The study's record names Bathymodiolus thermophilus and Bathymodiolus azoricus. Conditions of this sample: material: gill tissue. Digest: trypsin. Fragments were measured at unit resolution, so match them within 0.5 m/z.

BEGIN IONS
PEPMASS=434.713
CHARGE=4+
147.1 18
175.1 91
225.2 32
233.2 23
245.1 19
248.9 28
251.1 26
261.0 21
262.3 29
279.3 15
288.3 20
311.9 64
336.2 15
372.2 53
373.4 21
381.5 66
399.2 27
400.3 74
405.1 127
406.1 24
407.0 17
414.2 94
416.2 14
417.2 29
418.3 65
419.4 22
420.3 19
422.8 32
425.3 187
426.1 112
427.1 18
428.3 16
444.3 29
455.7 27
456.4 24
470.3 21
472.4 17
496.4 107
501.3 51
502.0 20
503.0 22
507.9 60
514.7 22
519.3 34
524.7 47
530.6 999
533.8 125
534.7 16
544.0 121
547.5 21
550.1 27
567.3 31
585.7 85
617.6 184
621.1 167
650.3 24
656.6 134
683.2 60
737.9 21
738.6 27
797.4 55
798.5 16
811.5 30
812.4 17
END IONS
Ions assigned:
| m/z | ion |
|---|---|
| 530.6 | y13+++ or b13+++ |
| 425.3 | y3 |
| 617.6 | y10++ |
| 621.1 | b10++ |
| 656.6 | b11++ |
| 544.0 | y9++ |
| 496.4 | y4 |
| 414.2 | b10+++ |
| 585.7 | b9++ |
| 797.4 | b6 |
| 372.2 | b3 |
| 567.3 | y5 |
| 811.5 | y7 |
| 262.3 | y2 |
| 650.3 | b5 |
| 737.9 | b12++ |
| 470.3 | y8++ |
| 812.4 | y7 isotope |
| 798.5 | b6 isotope |
Top hit: FSHMFFKPFAAYDK
ID confidence: 0.99
Formula: C86H114N18O19S | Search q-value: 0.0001 | Order not shown by the fragments: F1-H3, P8-F9, D13-K14